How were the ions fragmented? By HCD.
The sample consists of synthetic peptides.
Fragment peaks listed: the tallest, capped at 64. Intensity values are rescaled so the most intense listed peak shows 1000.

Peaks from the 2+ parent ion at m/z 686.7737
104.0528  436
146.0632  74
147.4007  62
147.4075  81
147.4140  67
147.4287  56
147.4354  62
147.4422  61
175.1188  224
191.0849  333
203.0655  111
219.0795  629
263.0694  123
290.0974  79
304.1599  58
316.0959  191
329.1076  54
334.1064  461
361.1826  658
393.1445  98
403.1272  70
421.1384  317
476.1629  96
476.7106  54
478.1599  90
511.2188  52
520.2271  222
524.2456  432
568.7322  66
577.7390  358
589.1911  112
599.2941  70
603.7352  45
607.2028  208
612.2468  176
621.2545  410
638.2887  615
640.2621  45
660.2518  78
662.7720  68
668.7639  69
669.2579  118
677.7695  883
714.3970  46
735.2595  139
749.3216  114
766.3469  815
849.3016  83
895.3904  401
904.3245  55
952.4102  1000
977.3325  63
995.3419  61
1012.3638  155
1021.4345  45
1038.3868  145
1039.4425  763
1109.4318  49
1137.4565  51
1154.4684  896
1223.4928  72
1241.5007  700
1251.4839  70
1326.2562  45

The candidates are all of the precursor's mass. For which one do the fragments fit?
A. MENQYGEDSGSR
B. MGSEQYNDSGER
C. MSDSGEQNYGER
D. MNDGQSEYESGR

C
Tally of matched b and y ions: 3 for A, 6 for B, 23 for C and 3 for D.

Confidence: 99%
Ions assigned: 104.0528 -> immonium M, 175.1188 -> y(1), 191.0849 -> a(2), 203.0655 -> int(SD), 219.0795 -> b(2), 290.0974 -> int(SDS), 304.1599 -> y(2), 316.0959 -> b(3)-H2O, 334.1064 -> b(3), 361.1826 -> y(3), 393.1445 -> a(4), 403.1272 -> b(4)-H2O, 421.1384 -> b(4), 476.7106 -> y(8)++, 478.1599 -> b(5), 511.2188 -> y(9)-H2O++, 520.2271 -> y(9)++, 524.2456 -> y(4), 568.7322 -> y(10)-H2O++, 577.7390 -> y(10)++, 589.1911 -> b(6)-H2O, 607.2028 -> b(6), 612.2468 -> y(11)-H2O++, 621.2545 -> y(11)++, 638.2887 -> y(5), 677.7695 -> precursor-H2O++, 735.2595 -> b(7), 749.3216 -> y(6)-NH3, 766.3469 -> y(6), 849.3016 -> b(8), 895.3904 -> y(7), 952.4102 -> y(8), 995.3419 -> b(9)-NH3, 1012.3638 -> b(9), 1021.4345 -> y(9)-H2O, 1039.4425 -> y(9), 1154.4684 -> y(10), 1223.4928 -> y(11)-H2O, 1241.5007 -> y(11)